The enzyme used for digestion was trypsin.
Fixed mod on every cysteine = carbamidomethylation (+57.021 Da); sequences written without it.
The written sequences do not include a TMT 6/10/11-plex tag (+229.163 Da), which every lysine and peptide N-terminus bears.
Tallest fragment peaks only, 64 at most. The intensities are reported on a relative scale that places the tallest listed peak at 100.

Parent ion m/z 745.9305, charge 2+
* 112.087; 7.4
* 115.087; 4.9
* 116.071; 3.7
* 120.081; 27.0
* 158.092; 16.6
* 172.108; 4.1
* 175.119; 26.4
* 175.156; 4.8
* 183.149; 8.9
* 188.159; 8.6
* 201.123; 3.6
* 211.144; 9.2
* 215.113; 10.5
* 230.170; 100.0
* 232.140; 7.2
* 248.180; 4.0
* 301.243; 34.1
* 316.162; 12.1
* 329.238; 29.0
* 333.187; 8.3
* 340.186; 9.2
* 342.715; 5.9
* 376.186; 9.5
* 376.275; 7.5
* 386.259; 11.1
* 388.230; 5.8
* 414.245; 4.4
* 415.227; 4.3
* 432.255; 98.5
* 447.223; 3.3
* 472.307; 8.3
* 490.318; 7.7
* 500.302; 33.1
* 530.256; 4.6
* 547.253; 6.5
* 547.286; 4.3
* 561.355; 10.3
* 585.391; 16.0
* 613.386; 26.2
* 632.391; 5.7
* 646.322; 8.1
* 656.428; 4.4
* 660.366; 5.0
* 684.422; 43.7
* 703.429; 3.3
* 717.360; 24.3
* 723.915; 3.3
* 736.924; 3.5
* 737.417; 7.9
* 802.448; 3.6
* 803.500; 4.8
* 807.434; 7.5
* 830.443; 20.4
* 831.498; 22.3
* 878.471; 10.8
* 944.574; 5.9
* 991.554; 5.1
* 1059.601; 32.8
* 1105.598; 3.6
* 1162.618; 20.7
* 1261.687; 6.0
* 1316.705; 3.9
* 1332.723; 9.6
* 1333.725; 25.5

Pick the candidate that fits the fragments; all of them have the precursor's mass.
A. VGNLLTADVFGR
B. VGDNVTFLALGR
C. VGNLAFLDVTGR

Candidate C.

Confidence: 0.99
Interpreted peaks: 112.09: imm R-NH3; 120.08: imm F; 158.09: y1-NH3; 175.12: y1; 201.12: internal VT; 215.11: y2-NH3; 230.17: tag ion; 232.14: y2; 301.24: a1; 316.16: y3-NH3; 329.24: b1; 333.19: y3; 376.19: internal FLD; 386.26: b2; 414.25: y4-H2O; 415.23: y4-NH3; 432.26: y4; 447.22: internal AFLD; 472.31: a3; 500.30: b3; 530.26: y5-NH3; 547.29: y5; 585.39: a4; 613.39: b4; 656.43: a5; 660.37: y6; 684.42: b5; 736.92: precursor-H2O^2+; 737.42: precursor-NH3^2+; 803.50: a6; 807.43: y7; 831.50: b6; 878.47: y8; 944.57: b7; 991.55: y9; 1059.60: b8; 1105.60: y10; 1162.62: y11
Likely interfering peptide: SDDVALPLEFTDAAANK, 3+, precursor 745.73. Ions: 376.28: y1; 490.32: y2; 547.25: b3; 561.36: y3; 632.39: y4; 646.32: b4; 703.43: y5; 717.36: b5; 830.44: b6